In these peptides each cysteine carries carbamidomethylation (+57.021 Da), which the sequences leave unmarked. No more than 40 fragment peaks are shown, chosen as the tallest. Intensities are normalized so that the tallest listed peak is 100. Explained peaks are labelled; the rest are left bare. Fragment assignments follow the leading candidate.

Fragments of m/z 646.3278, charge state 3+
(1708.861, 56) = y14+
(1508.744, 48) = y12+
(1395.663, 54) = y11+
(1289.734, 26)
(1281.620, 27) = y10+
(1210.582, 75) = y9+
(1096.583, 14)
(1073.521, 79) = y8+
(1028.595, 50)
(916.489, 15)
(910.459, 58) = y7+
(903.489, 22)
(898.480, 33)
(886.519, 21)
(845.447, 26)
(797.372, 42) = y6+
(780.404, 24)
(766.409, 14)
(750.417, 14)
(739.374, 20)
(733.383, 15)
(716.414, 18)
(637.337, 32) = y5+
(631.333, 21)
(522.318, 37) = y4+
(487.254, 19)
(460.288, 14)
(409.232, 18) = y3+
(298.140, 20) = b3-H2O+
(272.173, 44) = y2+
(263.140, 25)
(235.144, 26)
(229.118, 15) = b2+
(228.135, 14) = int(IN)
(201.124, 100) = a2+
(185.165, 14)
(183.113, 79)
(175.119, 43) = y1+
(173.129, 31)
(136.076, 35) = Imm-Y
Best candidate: EVSLINAHYICDIHPR [confident, 99%]
PTMs: only the fixed ones
Formula: C85H133N25O25S
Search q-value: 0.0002
From protein: Geranyl diphosphate 2-C-methyltransferase (SRIMR7_02530, A0ABY3YTA6)
Taxon: Streptomyces rimosus

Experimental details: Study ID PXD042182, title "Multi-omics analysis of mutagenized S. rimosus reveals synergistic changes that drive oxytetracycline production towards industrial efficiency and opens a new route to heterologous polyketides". Sample species: Streptomyces rimosus subsp. rimosus. The sample: material: cells. The proteins were cleaved with trypsin. Source instrument: Q Exactive HF. Charge deconvolution was applied to those fragments whose charge was readable.